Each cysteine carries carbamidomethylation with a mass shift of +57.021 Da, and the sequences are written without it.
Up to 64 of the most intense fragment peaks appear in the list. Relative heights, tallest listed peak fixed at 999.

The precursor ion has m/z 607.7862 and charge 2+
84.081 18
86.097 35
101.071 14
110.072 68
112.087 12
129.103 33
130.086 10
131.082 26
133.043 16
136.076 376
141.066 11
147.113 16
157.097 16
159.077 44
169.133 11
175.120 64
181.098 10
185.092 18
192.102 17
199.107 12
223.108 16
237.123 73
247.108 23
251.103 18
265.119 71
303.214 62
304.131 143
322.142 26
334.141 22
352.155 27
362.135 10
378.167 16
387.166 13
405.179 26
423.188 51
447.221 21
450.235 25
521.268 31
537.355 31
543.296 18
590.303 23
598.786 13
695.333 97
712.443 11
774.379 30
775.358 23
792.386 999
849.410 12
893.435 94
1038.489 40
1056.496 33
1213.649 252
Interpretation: ASYTPSSASTSR, probability 99%
Molecular formula: C49H79N15O21
Calculated monoisotopic mass: 1213.5575 Da
Mass error: +0.3 ppm
Matched intensity: 77%
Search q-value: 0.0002
From protein: Methionine synthase (metH, A0ABY3Z9Q1)
Residues: 2-13
Species: Streptomyces rimosus
Neutral mass: 1213.558 Da
Residues whose order the peaks leave open: A1-S2, S9-S11
Annotated peaks: 112.09 immonium R-NH3, 131.08 a2, 136.08 immonium Y, 141.07 b2-H2O, 157.10 int(PS-CO), 159.08 b2, 175.12 y1, 181.10 int(TP-H2O), 185.09 int(PS), 199.11 int(TP), 223.11 int(SY-CO), 237.12 int(YT-CO), 247.11 int(YT-H2O), 251.10 int(SY), 265.12 int(YT), 304.13 b3-H2O, 322.14 b3, 405.18 b4-H2O, 423.19 b4, 447.22 y9 2+, 450.24 y4, 521.27 y5, 598.79 precursor-H2O 2+, 695.33 y7, 774.38 y8-H2O, 775.36 y8-NH3, 792.39 y8, 893.44 y9, 1038.49 y10-H2O, 1056.50 y10

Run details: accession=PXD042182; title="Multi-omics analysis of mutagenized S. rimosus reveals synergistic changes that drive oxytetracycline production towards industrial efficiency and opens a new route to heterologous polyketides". The sample material stems from Streptomyces rimosus subsp. rimosus. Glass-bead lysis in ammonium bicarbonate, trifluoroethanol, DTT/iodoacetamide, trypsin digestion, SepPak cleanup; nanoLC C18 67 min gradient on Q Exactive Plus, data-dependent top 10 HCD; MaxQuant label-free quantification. Sample conditions: material: cells. Enzyme used for proteolysis: trypsin. The peak lists were processed by MaxQuant, which moves fragments of known charge to their 1+ m/z.